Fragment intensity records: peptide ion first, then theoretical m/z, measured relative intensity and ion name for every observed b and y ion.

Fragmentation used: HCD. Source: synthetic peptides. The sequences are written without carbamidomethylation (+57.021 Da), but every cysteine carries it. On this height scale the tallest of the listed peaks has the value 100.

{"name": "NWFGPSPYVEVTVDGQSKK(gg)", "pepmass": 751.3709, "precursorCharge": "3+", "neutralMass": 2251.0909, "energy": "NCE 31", "data": [[261.16,23,"y_1"],[301.13,66,"b_2"],[389.25,14,"y_2"],[448.20,33,"b_3"],[476.28,26,"y_3"],[505.22,9,"b_4"],[604.34,5,"y_4"],[652.35,4,"y_11²⁺"],[661.36,41,"y_5"],[689.30,4,"b_6"],[776.39,72,"y_6"],[782.40,48,"y_13²⁺"],[825.92,8,"y_14²⁺"],[874.45,23,"y_15²⁺"],[875.46,42,"y_7"],[902.96,35,"y_16²⁺"],[949.42,12,"b_8"],[976.51,100,"y_8"],[1048.49,7,"b_9"],[1075.57,28,"y_9"],[1204.62,31,"y_10"],[1303.69,9,"y_11"],[1563.80,9,"y_13"]]}

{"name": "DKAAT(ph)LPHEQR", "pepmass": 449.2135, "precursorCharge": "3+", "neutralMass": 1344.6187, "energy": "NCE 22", "data": [[175.12,7,"y_1"],[244.13,31,"b_2"],[285.14,5,"y_4²⁺"],[303.18,14,"y_2"],[315.17,10,"b_3"],[333.67,38,"y_5²⁺"],[386.20,10,"b_4"],[390.21,20,"y_6²⁺"],[432.22,30,"y_3"],[457.71,5,"b_8²⁺"],[516.24,10,"y_8²⁺"],[522.23,7,"b_9²⁺"],[551.76,100,"y_9²⁺"],[569.28,13,"y_4"],[666.33,40,"y_5"],[779.42,4,"y_6"]]}

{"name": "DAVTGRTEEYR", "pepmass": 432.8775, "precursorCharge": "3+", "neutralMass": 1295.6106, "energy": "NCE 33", "data": [[175.12,17,"y_1"],[187.07,22,"b_2"],[286.14,2,"b_3"],[338.18,33,"y_2"],[427.21,1,"y_6²⁺"],[455.72,22,"y_7²⁺"],[467.22,6,"y_3"],[506.25,100,"y_8²⁺"],[555.78,71,"y_9²⁺"],[591.30,5,"y_10²⁺"],[596.27,7,"y_4"],[697.32,11,"y_5"]]}

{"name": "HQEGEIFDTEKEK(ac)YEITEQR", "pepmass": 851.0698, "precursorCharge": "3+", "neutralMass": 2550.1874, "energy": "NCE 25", "data": [[175.12,5,"y_1"],[266.12,40,"b_2"],[303.18,20,"y_2"],[395.17,5,"b_3"],[432.22,6,"y_3"],[533.27,24,"y_4"],[646.35,18,"y_5"],[683.35,24,"y_10²⁺"],[694.32,19,"b_6"],[722.32,24,"b_12²⁺"],[775.39,23,"y_6"],[798.40,48,"y_12²⁺"],[807.38,29,"b_13²⁺"],[855.91,6,"y_13²⁺"],[888.91,14,"b_14²⁺"],[929.45,16,"y_14²⁺"],[938.46,35,"y_7"],[953.43,19,"b_15²⁺"],[956.41,24,"b_8"],[985.99,8,"y_15²⁺"],[1009.97,16,"b_16²⁺"],[1060.49,5,"b_17²⁺"],[1079.02,30,"y_17²⁺"],[1108.56,23,"y_8"],[1125.02,16,"b_18²⁺"],[1143.54,100,"y_18²⁺"],[1207.57,45,"y_19²⁺"],[1237.61,25,"y_9"]]}

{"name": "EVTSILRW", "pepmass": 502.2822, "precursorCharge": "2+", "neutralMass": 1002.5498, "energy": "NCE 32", "data": [[205.10,7,"y_1"],[229.12,12,"b_2"],[294.19,1,"y_4²⁺"],[330.17,1,"b_3"],[361.20,16,"y_2"],[474.28,55,"y_3"],[587.37,38,"y_4"],[674.40,60,"y_5"],[775.45,100,"y_6"],[799.47,2,"b_7"],[874.51,2,"y_7"]]}

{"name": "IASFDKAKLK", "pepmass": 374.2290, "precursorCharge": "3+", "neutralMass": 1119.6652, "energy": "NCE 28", "data": [[147.11,15,"y_1"],[185.13,10,"b_2"],[260.20,8,"y_2"],[294.22,3,"y_5²⁺"],[351.73,4,"y_6²⁺"],[388.29,3,"y_3"],[425.26,22,"y_7²⁺"],[431.25,1,"b_8²⁺"],[459.33,10,"y_4"],[468.78,60,"y_8²⁺"],[504.30,100,"y_9²⁺"],[587.42,9,"y_5"],[702.45,16,"y_6"],[849.52,8,"y_7"],[861.48,6,"b_8"],[936.55,1,"y_8"]]}

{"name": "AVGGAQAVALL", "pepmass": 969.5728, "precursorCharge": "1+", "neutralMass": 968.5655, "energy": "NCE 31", "data": [[171.11,6,"b_2"],[228.13,3,"b_3"],[245.19,3,"y_2"],[285.16,12,"b_4"],[356.19,23,"b_5"],[484.25,55,"b_6"],[555.29,100,"b_7"],[654.36,35,"b_8"],[725.39,24,"b_9"],[838.48,5,"b_10"]]}

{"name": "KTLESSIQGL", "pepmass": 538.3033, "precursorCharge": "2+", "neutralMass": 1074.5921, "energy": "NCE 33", "data": [[132.10,81,"y_1"],[189.12,100,"y_2"],[230.15,4,"b_2"],[317.18,15,"y_3"],[343.23,8,"b_3"],[472.28,13,"b_4"],[472.76,3,"b_9²⁺"],[517.30,3,"y_5"],[559.31,13,"b_5"],[646.34,68,"b_6"],[759.42,62,"b_7"],[887.48,30,"b_8"],[944.50,17,"b_9"]]}

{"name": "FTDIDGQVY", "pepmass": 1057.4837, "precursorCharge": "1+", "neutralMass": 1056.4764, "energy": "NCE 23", "data": [[249.12,1,"b_2"],[281.15,2,"y_2"],[364.15,9,"b_3"],[409.21,4,"y_3"],[466.23,3,"y_4"],[477.23,9,"b_4"],[581.26,6,"y_5"],[592.26,25,"b_5"],[649.28,7,"b_6"],[694.34,5,"y_6"],[777.34,61,"b_7"],[809.37,3,"y_7"],[876.41,100,"b_8"]]}

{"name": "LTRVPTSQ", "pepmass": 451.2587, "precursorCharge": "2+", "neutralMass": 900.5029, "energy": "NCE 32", "data": [[147.08,100,"y_1"],[215.14,75,"b_2"],[234.11,72,"y_2"],[284.18,11,"b_5²⁺"],[371.24,62,"b_3"],[394.72,15,"y_7²⁺"],[432.21,18,"y_4"],[470.31,45,"b_4"],[668.41,65,"b_6"],[687.38,26,"y_6"],[755.44,50,"b_7"],[788.43,63,"y_7"]]}

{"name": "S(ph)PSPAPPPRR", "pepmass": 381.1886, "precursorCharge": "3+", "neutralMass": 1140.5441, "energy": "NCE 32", "data": [[175.12,18,"y_1"],[263.17,17,"y_4²⁺"],[265.06,6,"b_2"],[311.69,100,"y_5²⁺"],[347.21,24,"y_6²⁺"],[395.74,38,"y_7²⁺"],[428.27,8,"y_3"],[439.25,5,"y_8²⁺"],[525.33,16,"y_4"],[622.38,23,"y_5"],[693.42,4,"y_6"]]}

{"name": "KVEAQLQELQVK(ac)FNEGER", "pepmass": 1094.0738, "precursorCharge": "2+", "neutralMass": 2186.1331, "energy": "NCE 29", "data": [[175.12,30,"y_1"],[228.17,9,"b_2"],[304.16,4,"y_2"],[357.21,27,"b_3"],[361.18,45,"y_3"],[428.25,21,"b_4"],[490.23,18,"y_4"],[556.31,28,"b_5"],[604.27,41,"y_5"],[669.39,52,"b_6"],[751.34,76,"y_6"],[797.45,30,"b_7"],[921.44,100,"y_7"],[926.49,38,"b_8"],[1020.51,72,"y_8"],[1039.58,36,"b_9"],[1148.57,76,"y_9"],[1167.64,27,"b_10"],[1261.65,69,"y_10"],[1266.71,26,"b_11"],[1390.70,68,"y_11"],[1436.81,12,"b_12"],[1518.75,63,"y_12"],[1583.88,4,"b_13"],[1631.84,41,"y_13"],[1759.90,15,"y_14"],[1830.93,12,"y_15"],[1959.98,4,"y_16"]]}

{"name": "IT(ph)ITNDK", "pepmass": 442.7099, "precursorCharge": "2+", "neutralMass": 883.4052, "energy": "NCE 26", "data": [[147.11,20,"y_1"],[262.14,14,"y_2"],[295.11,21,"b_2"],[376.18,23,"y_3"],[477.23,100,"y_4"],[590.31,100,"y_5"],[771.33,27,"y_6"]]}